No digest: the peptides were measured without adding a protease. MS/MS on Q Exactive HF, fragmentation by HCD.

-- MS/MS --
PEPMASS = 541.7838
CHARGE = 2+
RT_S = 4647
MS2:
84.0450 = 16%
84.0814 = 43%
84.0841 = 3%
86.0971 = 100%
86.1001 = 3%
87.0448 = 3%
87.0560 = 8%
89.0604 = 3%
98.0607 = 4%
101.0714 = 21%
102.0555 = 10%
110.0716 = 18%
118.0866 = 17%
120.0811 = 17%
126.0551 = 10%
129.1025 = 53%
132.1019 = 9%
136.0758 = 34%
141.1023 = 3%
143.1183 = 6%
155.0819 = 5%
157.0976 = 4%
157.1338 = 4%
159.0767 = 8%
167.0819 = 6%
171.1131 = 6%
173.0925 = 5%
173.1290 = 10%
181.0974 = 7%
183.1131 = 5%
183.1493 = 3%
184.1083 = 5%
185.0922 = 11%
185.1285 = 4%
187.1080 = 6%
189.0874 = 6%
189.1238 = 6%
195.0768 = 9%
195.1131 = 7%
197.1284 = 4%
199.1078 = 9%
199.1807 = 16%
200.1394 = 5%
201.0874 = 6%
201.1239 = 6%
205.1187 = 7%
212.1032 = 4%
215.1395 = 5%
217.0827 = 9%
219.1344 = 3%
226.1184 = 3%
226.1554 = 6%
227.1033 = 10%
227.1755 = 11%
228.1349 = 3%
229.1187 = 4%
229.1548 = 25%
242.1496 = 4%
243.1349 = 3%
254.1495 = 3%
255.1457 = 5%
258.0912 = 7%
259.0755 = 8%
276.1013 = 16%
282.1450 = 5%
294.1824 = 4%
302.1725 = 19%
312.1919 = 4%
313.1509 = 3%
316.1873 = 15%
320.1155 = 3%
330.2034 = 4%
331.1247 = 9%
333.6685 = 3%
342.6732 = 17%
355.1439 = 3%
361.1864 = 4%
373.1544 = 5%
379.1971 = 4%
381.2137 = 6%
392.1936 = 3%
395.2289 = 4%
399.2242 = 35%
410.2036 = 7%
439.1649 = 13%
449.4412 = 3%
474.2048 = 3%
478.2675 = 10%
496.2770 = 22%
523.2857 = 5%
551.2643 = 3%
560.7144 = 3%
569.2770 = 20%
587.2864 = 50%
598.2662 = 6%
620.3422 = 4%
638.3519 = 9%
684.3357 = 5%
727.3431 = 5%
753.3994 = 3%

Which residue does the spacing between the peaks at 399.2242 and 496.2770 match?
The step is 97.0528; proline (P) has residue mass 97.0528 and matches it.

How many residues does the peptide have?
It contains 10 residues.

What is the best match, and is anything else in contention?
#1 QM[Oxidation]PTLPPPSV, high, 99%

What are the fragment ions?
118.0866 = y_1, 205.1187 = y_2, 302.1725 = y_3, 399.2242 = y_4, 496.2770 = y_5, 276.1013 = b_2, 373.1544 = b_3, 474.2048 = b_4, 587.2864 = b_5, 684.3357 = b_6, 187.1080 = y_2-H2O, 381.2137 = y_4-H2O, 478.2675 = y_5-H2O, 212.1032 = b_2-CH4SO, 258.0912 = b_2-H2O, 259.0755 = b_2-NH3, 355.1439 = b_3-H2O, 410.2036 = b_4-CH4SO, 523.2857 = b_5-CH4SO, 569.2770 = b_5-H2O, 620.3422 = b_6-CH4SO, 101.0714 = a_1, 282.1450 = int PPS, 294.1824 = int PTL-H2O, 312.1919 = int PTL, 379.1971 = int PPPS, 84.0450 = imm Q-NH3, 86.0971 = imm L/I

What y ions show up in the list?
y1, y2, y3, y4 and y5.